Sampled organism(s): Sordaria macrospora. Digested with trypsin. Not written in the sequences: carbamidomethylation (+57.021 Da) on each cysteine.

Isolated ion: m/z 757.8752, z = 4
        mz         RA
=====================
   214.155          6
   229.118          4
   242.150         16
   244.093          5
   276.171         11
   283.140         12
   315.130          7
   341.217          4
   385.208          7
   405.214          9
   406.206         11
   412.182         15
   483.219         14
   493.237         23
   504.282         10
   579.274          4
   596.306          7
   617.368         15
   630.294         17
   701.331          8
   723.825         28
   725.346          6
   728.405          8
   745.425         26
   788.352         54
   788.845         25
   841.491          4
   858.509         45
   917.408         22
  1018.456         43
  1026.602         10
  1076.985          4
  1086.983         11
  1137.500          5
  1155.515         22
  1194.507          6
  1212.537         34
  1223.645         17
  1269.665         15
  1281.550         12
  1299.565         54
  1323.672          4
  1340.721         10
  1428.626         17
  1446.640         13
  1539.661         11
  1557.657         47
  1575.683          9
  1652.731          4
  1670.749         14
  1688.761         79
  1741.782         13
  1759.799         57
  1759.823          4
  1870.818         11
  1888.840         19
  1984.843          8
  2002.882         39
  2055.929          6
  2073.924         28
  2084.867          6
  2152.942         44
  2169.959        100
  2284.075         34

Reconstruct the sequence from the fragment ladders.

The precursor ion at m/z 757.8752 carries charge 4+, so its neutral mass is 3027.472 Da.

From the C-terminus, the y series, with water plus one proton (19.018) as its origin:
y? 406.206: +387.188 = a gap of unknown composition
y? 493.237: +87.031 = S
y? 630.294: +137.057 = H
y? 701.331: +71.037 = A
y? 917.408: +216.077 = maybe D + T, or E + S; order not shown
y? 1018.456: +101.048 = T
y? 1155.515: +137.059 = H
y? 1212.537: +57.022 = G
y? 1299.565: +87.028 = S
y? 1446.640: +147.075 = F
y? 1575.683: +129.043 = E
y? 1688.761: +113.078 = L/I
y? 1759.799: +71.038 = A
y? 1888.840: +129.041 = E
y? 2002.882: +114.042 = N
y? 2073.924: +71.042 = A
y? 2284.075: +210.151 = maybe L/I + P; order not shown
Going from the last y ion to the whole peptide (MH+): 744.40 = a gap of unknown composition

b series (read from the N-terminus; start 1.007, a proton):
b2 276.171: +275.164 = maybe F + K; order not shown
b3 405.214: +129.043 = E
b4 504.282: +99.068 = V
b5 617.368: +113.086 = L/I
b6 745.425: +128.057 = Q
b7 858.509: +113.084 = L/I
b9 1026.602: +168.093 = maybe A + P; order not shown
b? 1340.721: +314.119 = maybe Q + W; order not shown

Across the two ladders, b 858.509 to the complement of y 2073.924: 97.05 = P

What the steps support is <275.164>EVLQLPANEALEFSGHT<216.077>AHS<387.188>; they leave the rest open. Any L could be I.

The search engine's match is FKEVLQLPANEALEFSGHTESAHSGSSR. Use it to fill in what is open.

The gap of 275.164 is FK, calculated 275.163.
The gap of 216.077 is ES, calculated 216.075.
The gap of 387.188 is GSSR, calculated 387.187.
Whole peptide: calculated 3027.469 Da, measured 3027.472.

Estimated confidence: 99%
Peak assignments: y16 = 1688.761 | y17 = 1759.799 | y13 = 1299.565 | y15-H2O = 1557.657 | b7 = 858.509 | y10 = 1018.456 | y19 = 2002.882 | y12 = 1212.537 | y22 = 2284.075 | y20 = 2073.924 | y14^2+ = 723.825 | b6 = 745.425 | y5 = 493.237 | y11 = 1155.515 | y9 = 917.408 | y18 = 1888.840 | y6 = 630.294 | y14-H2O = 1428.626 | internal LQ = 242.150 | internal PANE = 412.182 | b5 = 617.368 | y16-H2O = 1670.749 | internal PANEA = 483.219 | y17-H2O = 1741.782 | y14 = 1446.640 | internal PAN = 283.140 | y13-H2O = 1281.550 | b2 = 276.171 | y18-H2O = 1870.818 | y4 = 406.206 | b12 = 1340.721 | b4 = 504.282 | b9 = 1026.602 | y15 = 1575.683 | b3 = 405.214 | y7 = 701.331 | b6-NH3 = 728.405 | internal PANEAL = 596.306 | internal ANE = 315.130 | y20-H2O = 2055.929 | internal LQ-CO = 214.155 | y11-H2O = 1137.500 | internal NE = 244.093 | b7-NH3 = 841.491 | internal VLQ = 341.217 | y21-H2O^2+ = 1076.985 | internal EV = 229.118